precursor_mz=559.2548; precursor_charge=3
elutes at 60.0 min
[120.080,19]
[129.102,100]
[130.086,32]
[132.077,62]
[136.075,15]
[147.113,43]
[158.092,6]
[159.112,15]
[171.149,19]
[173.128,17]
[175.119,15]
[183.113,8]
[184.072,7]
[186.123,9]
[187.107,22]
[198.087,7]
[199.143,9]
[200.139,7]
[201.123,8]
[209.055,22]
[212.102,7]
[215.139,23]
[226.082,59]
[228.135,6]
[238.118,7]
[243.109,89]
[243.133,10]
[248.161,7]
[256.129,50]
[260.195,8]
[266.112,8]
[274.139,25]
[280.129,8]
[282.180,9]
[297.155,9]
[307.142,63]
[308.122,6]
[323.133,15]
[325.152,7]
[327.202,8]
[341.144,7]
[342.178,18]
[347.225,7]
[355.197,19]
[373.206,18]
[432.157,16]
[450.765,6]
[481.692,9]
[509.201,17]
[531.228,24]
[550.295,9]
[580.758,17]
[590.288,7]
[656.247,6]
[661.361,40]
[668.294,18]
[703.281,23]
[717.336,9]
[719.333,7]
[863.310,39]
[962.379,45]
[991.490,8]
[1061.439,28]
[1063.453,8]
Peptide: NQVSSVVVC[Carbamidomethyl]GHSDC[Carbamidomethyl]K - 99%
Molecular formula: C66H110N22O25S2 | Mass error: -1.7 ppm | Intensity explained: 63% | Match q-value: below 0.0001
Explained peaks: 147.113 y1 | 307.142 y2 | 509.201 y4 | 703.281 y6 | 863.310 y7 | 432.157 y7^2 | 962.379 y8 | 481.692 y8^2 | 1061.439 y9 | 531.228 y9^2 | 580.758 y10^2 | 717.336 y13^2 | 243.109 b2 | 342.178 b3 | 129.102 y1-18 | 130.086 y1-17 | 226.082 b2-17 | 325.152 b3-17 | 159.112 int. VS-28 | 171.149 int. VV-28 | 187.107 int. VS | 199.143 int. VV | 200.139 int. QV-28 | 228.135 int. QV | 256.129 int. VSS-18 | 274.139 int. VSS | 373.206 int. VSSV

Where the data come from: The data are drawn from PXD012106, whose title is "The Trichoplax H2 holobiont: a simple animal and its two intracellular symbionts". The sample derives from Trichoplax sp. H2. Sample details: material: whole animals. The digest was prepared with trypsin. MS2 spectra: HCD, acquired on Q Exactive.